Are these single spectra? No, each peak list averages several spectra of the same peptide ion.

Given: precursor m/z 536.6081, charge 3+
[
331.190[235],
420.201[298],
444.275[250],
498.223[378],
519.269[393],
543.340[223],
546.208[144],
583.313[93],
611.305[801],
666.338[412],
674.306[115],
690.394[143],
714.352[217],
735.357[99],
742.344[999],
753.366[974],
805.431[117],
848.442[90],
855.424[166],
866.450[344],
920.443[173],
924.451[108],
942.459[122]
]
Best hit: RPEDLMLSFVSGEK
Reliability: near certain, 99%
Close rivals: none close
PTMs: none; Formula: C70H114N18O23S; Calculated monoisotopic mass: 1606.8025 Da; Intensity explained: 80%; Species: Zea mays
Peak assignments: 420.201 is y_4, 498.223 is b_4, 519.269 is y_5, 583.313 is a_5, 611.305 is b_5, 666.338 is y_6, 714.352 is a_6, 735.357 is y_7-H2O, 742.344 is b_6, 753.366 is y_7, 848.442 is y_8-H2O, 855.424 is b_7, 866.450 is y_8, 924.451 is b_8-H2O, 942.459 is b_8

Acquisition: The sample derives from Zea mays. Ions fragmented via CID.